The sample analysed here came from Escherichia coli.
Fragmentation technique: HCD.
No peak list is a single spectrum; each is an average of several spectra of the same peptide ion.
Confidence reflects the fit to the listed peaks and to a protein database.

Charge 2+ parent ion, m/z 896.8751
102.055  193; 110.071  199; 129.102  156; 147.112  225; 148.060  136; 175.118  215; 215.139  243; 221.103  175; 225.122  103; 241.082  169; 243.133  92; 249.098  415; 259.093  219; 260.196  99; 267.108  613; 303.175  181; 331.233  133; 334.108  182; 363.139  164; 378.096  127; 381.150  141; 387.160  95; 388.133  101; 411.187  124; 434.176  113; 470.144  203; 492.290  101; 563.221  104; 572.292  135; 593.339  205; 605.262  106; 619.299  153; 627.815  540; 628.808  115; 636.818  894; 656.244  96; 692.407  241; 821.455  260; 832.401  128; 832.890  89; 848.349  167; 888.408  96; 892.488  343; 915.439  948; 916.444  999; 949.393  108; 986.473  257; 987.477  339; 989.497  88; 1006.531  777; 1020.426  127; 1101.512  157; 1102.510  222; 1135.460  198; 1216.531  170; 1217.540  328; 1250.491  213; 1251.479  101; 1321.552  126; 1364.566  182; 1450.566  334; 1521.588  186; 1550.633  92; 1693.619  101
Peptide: ELGEM(+15.99)DDAPDEN(+0.98)EALK (confidence 99%)
Formula: C72H113N17O34S
Calculated mass: 1791.7357 Da
Share of listed intensity explained: 26%
Bonds covered: 9 of 15
Taxon: Escherichia coli
Labelled peaks:
102.055  193 = a1+; 110.071  199 = unassigned; 129.102  156 = y1-H2O+; 147.112  225 = y1+; 148.060  136 = unassigned; 175.118  215 = unassigned; 215.139  243 = a2+; 221.103  175 = unassigned; 225.122  103 = b2-H2O+; 241.082  169 = unassigned; 243.133  92 = b2+; 249.098  415 = unassigned; 259.093  219 = unassigned; 260.196  99 = y2+; 267.108  613 = unassigned; 303.175  181 = unassigned; 331.233  133 = y3+; 334.108  182 = internal GEM(+15.99); 363.139  164 = unassigned; 378.096  127 = internal M(+15.99)DD; 381.150  141 = unassigned; 387.160  95 = unassigned; 388.133  101 = unassigned; 411.187  124 = b4-H2O+; 434.176  113 = unassigned; 470.144  203 = unassigned; 492.290  101 = unassigned; 563.221  104 = unassigned; 572.292  135 = unassigned; 593.339  205 = unassigned; 605.262  106 = unassigned; 619.299  153 = unassigned; 627.815  540 = unassigned; 628.808  115 = unassigned; 636.818  894 = unassigned; 656.244  96 = unassigned; 692.407  241 = unassigned; 821.455  260 = unassigned; 832.401  128 = unassigned; 832.890  89 = unassigned; 848.349  167 = unassigned; 888.408  96 = unassigned; 892.488  343 = unassigned; 915.439  948 = unassigned; 916.444  999 = y8+; 949.393  108 = unassigned; 986.473  257 = unassigned; 987.477  339 = y9+; 989.497  88 = unassigned; 1006.531  777 = unassigned; 1020.426  127 = unassigned; 1101.512  157 = unassigned; 1102.510  222 = y10+; 1135.460  198 = unassigned; 1216.531  170 = unassigned; 1217.540  328 = y11+; 1250.491  213 = unassigned; 1251.479  101 = unassigned; 1321.552  126 = unassigned; 1364.566  182 = y12+; 1450.566  334 = unassigned; 1521.588  186 = unassigned; 1550.633  92 = y14+; 1693.619  101 = unassigned